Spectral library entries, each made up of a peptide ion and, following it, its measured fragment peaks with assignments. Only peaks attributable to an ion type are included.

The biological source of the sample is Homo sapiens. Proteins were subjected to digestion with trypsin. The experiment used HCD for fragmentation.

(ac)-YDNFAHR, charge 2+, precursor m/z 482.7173
(110.0712,5) imm(H)
(112.0871,2) imm(R-NH3)
(120.0805,4) imm(F)
(136.0756,19) imm(Y)
(158.0919,2) y1-NH3
(175.1190,18) y1
(178.0863,100) a1
(265.6462,1) y4 2+
(293.1133,11) a2
(295.1502,3) y2-NH3
(303.0981,7) b2-H2O
(312.1786,15) y2
(321.1080,19) b2
(322.6685,3) y5 2+
(366.1897,2) y3-NH3
(371.6699,2) y6-NH3 2+
(383.2153,27) y3
(435.1512,10) b3
(473.7082,6) prec-H2O 2+
(474.2038,5) prec-NH3 2+
(513.2554,3) y4-NH3
(530.2827,21) y4
(627.3040,5) y5-NH3
(644.3260,41) y5
(742.3298,11) y6-NH3
(759.3525,49) y6
Reliability: high